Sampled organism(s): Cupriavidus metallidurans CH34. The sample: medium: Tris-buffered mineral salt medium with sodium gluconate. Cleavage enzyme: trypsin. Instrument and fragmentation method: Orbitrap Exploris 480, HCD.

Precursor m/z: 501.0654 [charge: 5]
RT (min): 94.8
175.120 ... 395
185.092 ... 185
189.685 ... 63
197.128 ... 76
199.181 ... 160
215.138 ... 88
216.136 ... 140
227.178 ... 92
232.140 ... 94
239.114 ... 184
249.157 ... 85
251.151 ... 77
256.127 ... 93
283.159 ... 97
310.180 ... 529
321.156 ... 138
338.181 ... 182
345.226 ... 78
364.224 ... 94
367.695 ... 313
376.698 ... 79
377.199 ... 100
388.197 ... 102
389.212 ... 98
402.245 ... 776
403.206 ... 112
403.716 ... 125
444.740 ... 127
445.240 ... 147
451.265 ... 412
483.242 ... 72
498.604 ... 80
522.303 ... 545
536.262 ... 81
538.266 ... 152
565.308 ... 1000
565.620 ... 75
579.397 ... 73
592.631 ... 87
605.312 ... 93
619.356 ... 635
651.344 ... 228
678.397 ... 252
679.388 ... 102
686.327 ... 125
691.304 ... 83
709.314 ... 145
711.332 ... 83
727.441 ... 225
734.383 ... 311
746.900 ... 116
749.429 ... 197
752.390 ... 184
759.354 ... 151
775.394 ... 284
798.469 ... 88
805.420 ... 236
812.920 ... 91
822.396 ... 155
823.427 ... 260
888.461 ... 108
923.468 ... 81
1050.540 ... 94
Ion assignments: 175.120 -> y1 +R, 338.181 -> y2 +Y, 451.265 -> y3 +L, 522.303 -> y4 +A, 619.356 -> y5 +P, 310.180 -> y5(2+), 805.420 -> y22(3+), 216.136 -> b2 +SK, 709.314 -> b7, 822.396 -> b8 +I, 746.900 -> b14(2+), 321.156 -> y2-NH3, 775.394 -> y14-NH3(2+), 256.127 -> b3-NH3, 691.304 -> b7-H2O
Assignment: SKGDGYTILIHHIGMSTAPALYR - highly likely
Mods: none; Formula: C112H177N31O32S; Calculated mass: 2500.2897 Da; Error: +0.4 ppm; Explained intensity: 35%; Cleavages seen: 10 of 22; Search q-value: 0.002; Protein's organism: Cupriavidus metallidurans; Specificity: one end was not made by the enzyme; Order taken from the database: G3-T7, L9-G14, M15-A18